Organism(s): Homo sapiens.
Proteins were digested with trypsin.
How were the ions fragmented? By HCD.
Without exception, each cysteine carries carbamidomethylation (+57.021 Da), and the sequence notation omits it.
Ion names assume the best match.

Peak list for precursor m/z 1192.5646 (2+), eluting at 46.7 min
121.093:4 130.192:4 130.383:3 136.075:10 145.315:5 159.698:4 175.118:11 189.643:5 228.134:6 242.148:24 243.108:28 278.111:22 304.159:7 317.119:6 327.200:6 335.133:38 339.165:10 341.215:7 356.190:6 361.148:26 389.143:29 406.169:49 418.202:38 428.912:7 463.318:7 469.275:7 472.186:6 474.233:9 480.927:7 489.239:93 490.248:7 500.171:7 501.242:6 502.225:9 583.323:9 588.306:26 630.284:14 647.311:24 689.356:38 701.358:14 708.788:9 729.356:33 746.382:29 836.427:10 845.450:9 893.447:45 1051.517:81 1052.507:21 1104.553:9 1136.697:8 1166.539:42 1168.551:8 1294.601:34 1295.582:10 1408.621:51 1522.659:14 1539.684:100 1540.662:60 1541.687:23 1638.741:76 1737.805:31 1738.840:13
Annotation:
y1 +R	175.118
y2 +E	304.159
y3 +N	418.202
y4 +A	489.239
y5 +V	588.306
y6 +T	689.356
y7 +F	836.427
y8 +G	893.447
y10 +GT	1051.517
y11 +D	1166.539
y12 +Q	1294.601
y13 +N	1408.621
y14 +M	1539.684
y15 +V	1638.741
y16 +V	1737.805
b2 +YN	278.111
b3 +G	335.133
b4 +A	406.169
b6 +IQ	647.311
b7 +V	746.382
b8 +V	845.450
y14-NH3	1522.659
b3-H2O	317.119
b4-NH3	389.143
b5-H2O	501.242
b5-NH3	502.225
b6-NH3	630.284
b7-NH3	729.356
internal QV	228.134
internal IQ	242.148
internal NQ	243.108
internal QVV	327.200
internal IQV	341.215
internal NGAI	356.190
imm. Y	136.075
What it could be:
  YNGAIQVVMNQDGTGFTVANER [99%]
Mass error: -3.4 ppm; Cleavages seen: 18 of 21; Source protein: Protein Wnt-2 (WNT2, P09544); Position in protein: 238-259; Precursor neutral mass: 2383.115 Da; Stretches of unproven order: Y1-N2, I5-Q6, G13-T14